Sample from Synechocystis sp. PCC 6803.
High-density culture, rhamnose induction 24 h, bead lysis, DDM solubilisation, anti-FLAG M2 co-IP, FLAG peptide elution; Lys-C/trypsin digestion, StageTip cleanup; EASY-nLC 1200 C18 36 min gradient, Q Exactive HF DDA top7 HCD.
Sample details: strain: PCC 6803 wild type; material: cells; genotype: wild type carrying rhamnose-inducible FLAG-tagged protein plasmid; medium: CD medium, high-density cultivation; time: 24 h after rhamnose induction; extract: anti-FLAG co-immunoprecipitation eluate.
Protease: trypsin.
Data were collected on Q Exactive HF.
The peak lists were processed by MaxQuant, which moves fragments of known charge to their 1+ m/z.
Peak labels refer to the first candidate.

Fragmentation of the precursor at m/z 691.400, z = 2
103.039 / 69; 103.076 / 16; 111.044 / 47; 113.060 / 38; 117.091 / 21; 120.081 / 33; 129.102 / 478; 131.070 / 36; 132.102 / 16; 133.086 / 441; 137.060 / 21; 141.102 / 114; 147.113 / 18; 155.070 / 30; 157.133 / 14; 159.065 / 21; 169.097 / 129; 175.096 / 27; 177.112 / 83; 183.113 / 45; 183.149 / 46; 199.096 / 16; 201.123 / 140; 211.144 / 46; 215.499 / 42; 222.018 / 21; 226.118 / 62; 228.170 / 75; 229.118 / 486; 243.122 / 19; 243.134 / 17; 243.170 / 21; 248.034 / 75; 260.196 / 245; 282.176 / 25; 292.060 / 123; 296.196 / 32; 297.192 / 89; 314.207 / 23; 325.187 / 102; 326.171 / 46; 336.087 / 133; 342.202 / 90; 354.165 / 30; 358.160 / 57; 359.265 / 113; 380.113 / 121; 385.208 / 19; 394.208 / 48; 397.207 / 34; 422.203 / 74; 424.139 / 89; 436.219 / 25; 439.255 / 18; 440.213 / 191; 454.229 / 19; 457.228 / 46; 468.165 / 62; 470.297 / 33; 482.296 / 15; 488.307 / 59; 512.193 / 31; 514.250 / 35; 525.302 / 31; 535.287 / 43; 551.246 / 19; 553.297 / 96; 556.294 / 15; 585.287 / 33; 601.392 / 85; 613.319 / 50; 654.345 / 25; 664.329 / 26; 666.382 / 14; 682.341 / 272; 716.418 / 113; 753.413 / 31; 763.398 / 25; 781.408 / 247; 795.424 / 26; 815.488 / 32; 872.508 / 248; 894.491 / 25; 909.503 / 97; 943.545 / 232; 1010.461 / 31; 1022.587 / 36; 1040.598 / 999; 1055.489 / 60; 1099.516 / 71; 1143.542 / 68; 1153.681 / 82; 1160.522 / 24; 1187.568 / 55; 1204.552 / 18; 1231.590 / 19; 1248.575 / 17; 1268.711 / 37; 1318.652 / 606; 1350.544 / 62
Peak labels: {"y1 +L": 132.102, "y2 +K": 260.196, "y3 +V": 359.265, "y4 +E": 488.307, "y5 +I": 601.392, "y6 +D": 716.418, "y7 +V": 815.488, "y8 +G": 872.508, "y9 +A": 943.545, "y10 +P": 1040.598, "y11 +L": 1153.681, "y12 +D": 1268.711, "b2 +LD": 229.118, "b3 +L": 342.202, "b4 +P": 439.255, "b7 +AGV": 666.382, "b8 +D": 781.408, "b9 +I": 894.491, "y2-NH3": 243.170, "y4-H2O": 470.297, "y10-H2O": 1022.587, "b8-H2O": 763.398, "a2": 201.123, "a3": 314.207, "a8": 753.413, "int. PAG": 226.118, "int. PAGV": 325.187, "int. DLP": 326.171, "int. DIE": 358.160, "int. GVDI": 385.208, "int. DLPA": 397.207, "int. PAGVD": 440.213, "int. VDIE": 457.228, "int. PAGVDI": 553.297}
Candidates:
* LDLPAGVDIEVKL (99%)
Modified residues: none
Chemical formula: C63H108N14O20
Calculated mass: 1380.7864 Da
Bonds covered: 12 of 12
Species: Synechocystis sp.
Measured neutral mass: 1380.785 Da
Stretches of unproven order: none